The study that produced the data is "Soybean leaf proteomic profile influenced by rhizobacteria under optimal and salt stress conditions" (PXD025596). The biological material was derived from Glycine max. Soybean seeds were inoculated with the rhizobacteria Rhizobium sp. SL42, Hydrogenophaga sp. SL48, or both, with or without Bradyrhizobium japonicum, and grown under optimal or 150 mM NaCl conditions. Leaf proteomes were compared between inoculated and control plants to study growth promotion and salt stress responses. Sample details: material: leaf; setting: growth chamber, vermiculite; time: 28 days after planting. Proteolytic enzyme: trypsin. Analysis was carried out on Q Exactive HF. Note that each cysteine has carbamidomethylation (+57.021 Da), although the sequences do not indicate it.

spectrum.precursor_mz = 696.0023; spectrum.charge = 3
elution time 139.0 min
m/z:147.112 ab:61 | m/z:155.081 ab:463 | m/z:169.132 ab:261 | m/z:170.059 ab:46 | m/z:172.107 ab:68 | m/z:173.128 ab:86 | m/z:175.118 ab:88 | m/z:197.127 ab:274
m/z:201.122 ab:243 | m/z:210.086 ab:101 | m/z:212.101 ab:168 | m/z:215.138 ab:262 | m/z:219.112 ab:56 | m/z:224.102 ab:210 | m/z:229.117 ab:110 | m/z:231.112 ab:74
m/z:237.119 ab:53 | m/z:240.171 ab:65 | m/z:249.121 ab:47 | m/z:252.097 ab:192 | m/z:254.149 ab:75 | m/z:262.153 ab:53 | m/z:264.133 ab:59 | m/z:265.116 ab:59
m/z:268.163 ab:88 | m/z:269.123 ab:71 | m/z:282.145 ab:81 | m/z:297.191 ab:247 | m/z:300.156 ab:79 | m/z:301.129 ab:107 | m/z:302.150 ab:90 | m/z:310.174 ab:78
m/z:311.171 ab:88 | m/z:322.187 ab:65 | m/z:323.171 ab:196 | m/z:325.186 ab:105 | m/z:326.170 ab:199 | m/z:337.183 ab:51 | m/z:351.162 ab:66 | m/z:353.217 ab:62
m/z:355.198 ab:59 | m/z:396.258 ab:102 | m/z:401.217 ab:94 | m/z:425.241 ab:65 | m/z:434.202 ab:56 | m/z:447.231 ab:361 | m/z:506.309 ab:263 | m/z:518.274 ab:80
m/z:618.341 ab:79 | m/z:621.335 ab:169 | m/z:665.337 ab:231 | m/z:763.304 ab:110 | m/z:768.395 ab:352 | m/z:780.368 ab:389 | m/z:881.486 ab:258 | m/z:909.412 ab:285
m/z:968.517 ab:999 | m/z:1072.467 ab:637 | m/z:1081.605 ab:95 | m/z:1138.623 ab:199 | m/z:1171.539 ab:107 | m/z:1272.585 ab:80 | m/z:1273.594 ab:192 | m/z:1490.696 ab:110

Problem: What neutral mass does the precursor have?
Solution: The expression (m/z − 1.00728) × 3 evaluates to 2084.985 Da.

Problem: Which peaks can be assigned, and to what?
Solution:
1072.467  y(8)
780.368  y(6)
447.231  y(3)
909.412  y(7)
665.337  y(5)
326.170  int(PVE)
252.097  b(3)-NH3
1490.696  y(12)
1171.539  y(9)
282.145  int(EVA-H2O)
518.274  y(4)
1272.585  y(10)
300.156  int(EVA)
310.174  y(2)
254.149  int(GPV)
269.123  b(3)
351.162  b(4)-NH3
147.112  y(1)

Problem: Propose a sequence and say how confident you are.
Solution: NGPVEVAFTVYEDFAHYK
Confidence: confident

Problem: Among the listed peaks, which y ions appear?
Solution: y1, y2, y3, y4, y5, y6, y7, y8, y9, y10 and y12.

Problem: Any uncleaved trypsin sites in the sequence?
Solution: Zero missed sites.

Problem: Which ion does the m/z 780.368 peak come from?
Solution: m/z 780.368 is assigned as y(6), that is, the last 6 residues (DFAHYK), charge 1+.